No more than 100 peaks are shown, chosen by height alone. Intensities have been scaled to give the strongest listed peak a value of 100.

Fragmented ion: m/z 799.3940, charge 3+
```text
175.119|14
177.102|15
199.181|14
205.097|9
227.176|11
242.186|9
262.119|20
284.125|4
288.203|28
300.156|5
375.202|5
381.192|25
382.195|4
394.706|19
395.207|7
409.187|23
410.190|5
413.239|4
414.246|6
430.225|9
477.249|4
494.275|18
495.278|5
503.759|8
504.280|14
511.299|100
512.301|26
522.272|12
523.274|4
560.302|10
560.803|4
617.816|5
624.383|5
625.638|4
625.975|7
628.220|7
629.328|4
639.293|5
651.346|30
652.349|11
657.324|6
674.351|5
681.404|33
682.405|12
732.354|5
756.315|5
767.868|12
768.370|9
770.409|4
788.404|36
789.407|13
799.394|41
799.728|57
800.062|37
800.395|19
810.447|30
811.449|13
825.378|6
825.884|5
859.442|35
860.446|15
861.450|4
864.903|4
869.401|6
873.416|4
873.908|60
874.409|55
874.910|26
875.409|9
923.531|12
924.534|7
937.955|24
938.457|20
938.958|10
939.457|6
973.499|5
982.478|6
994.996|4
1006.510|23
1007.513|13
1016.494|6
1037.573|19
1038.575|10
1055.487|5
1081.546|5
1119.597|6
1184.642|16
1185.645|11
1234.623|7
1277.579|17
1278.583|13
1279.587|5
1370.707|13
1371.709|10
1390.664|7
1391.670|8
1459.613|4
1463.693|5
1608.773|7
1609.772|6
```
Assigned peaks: y1 (175.119), a2 (177.102), b2 (205.097), internal IK (242.186), b3 (262.119), internal PDA (284.125), y2 (288.203), a4 (381.192), a4 M+1 (382.195), y6^2+ (394.706), y6^2+ M+1 (395.207), b4 (409.187), b4 M+1 (410.190), y7^2+ (430.225), a5 (494.275), a5 M+1 (495.278), y8^2+ (503.759), y4 (504.280), b5 (522.272), b5 M+1 (523.274), y9^2+ (560.302), y9^2+ M+1 (560.803), y10^2+ (617.816), b13^2+ (639.293), y5 (651.346), y5 M+1 (652.349), y13^2+ (732.354), y14^2+ (767.868), y14^2+ M+1 (768.370), y6 (788.404), y6 M+1 (789.407), precursor^3+ (799.394), precursor^3+ M+1 (799.728), precursor^3+ M+2 (800.062), precursor^3+ M+3 (800.395), y15^2+ (825.378), y15^2+ M+1 (825.884), y7 (859.442), y7 M+1 (860.446), y7 M+2 (861.450), b17-NH3^2+ (864.903), b17^2+ (873.416), y16^2+ (873.908), y16^2+ M+1 (874.409), y16^2+ M+2 (874.910), y16^2+ M+3 (875.409), y17^2+ (937.955), y17^2+ M+1 (938.457), y17^2+ M+2 (938.958), y17^2+ M+3 (939.457), y8 (1006.510), y8 M+1 (1007.513), y9 (1119.597), y10 (1234.623), b13 (1277.579), b13 M+1 (1278.583), b13 M+2 (1279.587), b14 (1390.664), b14 M+1 (1391.670), y13 (1463.693), b16 (1608.773), b16 M+1 (1609.772)
Putative peptide: GFGFIKPDAGGDDLFAHFSEIR (confidence 0.99)
Mods: none; Elemental formula: C111H158N28O32; Matched intensity: 68%; Bond coverage: 17 of 21; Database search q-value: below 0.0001; Measured neutral mass: 2395.160 Da
Probable second peptide in the scan: LLGEFNLEGIPPAAR [z=2] - b2 (227.176), b4 (413.239), y4 (414.246), y5 (511.299), y6 (624.383), b6 (674.351), y7 (681.404), y8 (810.447), y9 (923.531), b9 (973.499), y10 (1037.573), y11 (1184.642), y13 (1370.707)

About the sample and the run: The sample analysed here came from Cupriavidus necator H16. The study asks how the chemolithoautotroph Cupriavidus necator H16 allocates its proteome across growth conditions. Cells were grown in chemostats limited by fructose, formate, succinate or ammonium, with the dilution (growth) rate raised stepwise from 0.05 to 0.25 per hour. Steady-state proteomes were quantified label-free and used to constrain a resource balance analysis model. Conditions of this sample: strain: H16 (DSM 428); genome: GCA_000009285.2; material: whole cells; setting: chemostat steady state; medium: minimal medium, ammonium limitation (fructose carbon source); dilution rate: 0.20 per hour. Cleavage enzyme: trypsin. Instrument: Q Exactive HF (fragmentation by HCD).